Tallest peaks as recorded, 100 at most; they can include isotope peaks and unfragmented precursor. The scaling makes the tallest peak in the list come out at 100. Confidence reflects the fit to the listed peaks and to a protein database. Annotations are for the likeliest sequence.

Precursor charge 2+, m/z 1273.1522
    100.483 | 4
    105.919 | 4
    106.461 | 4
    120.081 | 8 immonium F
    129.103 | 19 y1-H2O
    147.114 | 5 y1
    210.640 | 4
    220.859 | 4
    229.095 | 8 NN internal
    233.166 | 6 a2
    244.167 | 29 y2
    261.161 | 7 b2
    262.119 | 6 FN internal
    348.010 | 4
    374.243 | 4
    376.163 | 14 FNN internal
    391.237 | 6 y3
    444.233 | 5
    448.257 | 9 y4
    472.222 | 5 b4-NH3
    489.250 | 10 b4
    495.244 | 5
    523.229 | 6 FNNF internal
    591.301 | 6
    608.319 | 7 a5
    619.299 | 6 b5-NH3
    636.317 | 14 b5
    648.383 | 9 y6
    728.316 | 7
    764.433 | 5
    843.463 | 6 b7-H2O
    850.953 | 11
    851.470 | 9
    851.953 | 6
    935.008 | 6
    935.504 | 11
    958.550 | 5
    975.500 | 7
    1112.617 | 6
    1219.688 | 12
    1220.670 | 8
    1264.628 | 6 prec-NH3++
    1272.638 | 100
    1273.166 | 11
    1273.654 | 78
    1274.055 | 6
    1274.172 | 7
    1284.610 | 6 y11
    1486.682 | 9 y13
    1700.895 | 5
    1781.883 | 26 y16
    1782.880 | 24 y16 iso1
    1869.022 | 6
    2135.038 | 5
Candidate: IFNNFKPVVTTMENFDSLGFPK (confidence 99%)
Elemental formula: C119H177N27O33S
Matched intensity: 41%
Bond coverage: 11 of 21
Precursor neutral mass: 2544.290 Da
Residues the ladder does not order: I1-F2, P7-V9, M12-D16, S17-L18

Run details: The sample under study is from Saccharomyces cerevisiae. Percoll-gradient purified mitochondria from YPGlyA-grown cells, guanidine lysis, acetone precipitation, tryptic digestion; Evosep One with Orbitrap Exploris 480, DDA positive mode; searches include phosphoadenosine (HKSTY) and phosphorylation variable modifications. Sample details: material: mitochondria; genotype: fmp40 deletion; method: Orbitrap Exploris 480, DDA positive mode. The protein sample was treated with trypsin for digestion. The peptide ions were fragmented by HCD.